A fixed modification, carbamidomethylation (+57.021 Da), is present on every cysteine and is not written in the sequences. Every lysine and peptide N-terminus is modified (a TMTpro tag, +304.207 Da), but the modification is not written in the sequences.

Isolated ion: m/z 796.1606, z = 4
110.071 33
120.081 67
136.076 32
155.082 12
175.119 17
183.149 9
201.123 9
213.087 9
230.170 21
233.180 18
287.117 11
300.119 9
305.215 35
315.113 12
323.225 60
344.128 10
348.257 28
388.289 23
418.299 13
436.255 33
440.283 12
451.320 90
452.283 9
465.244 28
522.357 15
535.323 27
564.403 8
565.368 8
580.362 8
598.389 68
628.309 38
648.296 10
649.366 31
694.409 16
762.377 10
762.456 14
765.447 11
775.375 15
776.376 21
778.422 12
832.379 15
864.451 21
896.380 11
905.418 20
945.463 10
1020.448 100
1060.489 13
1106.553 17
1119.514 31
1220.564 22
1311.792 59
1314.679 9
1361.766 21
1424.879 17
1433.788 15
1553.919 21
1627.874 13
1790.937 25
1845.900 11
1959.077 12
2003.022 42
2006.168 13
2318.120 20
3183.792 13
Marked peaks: 120.081: Imm-F; 1311.792: b6; 305.215: intact tag; 1553.919: b8; 175.119: y1; 1424.879: b7; 694.409: b3; 832.379: y7-64; 1060.489: y9-64; 1959.077: b11; 765.447: b4; 896.380: y7; 648.296: y5; 945.463: y8-64; 452.283: b1; 565.368: b2
Call: FLEANKIEFEEVDITM[Oxidation]SEEQR
Match confidence: 99%
Modified residues: oxidation on M16
Molecular formula: C127[13C]14H223N29[15N]4O47S
Share of listed intensity explained: 23%
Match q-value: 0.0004
From protein: SH3 domain binding glutamate-rich protein like 2 (Sh3bgrl2, A0ABK0LV52)
Taxon: Rattus norvegicus
Measured neutral mass: 3180.613 Da
Order taken from the database: N5-K6, F9-E11, V12-I14, T15-M16, S17-Q20

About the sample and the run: Source species: Rattus norvegicus. Experimental condition: material: hippocampus; time: aged (70 weeks old at start); tmt mix: ethanol gavage and water gavage rats; fraction: 23. The peptides come from proteins digested with trypsin. The mass spectrometer used for acquisition was Q Exactive HF.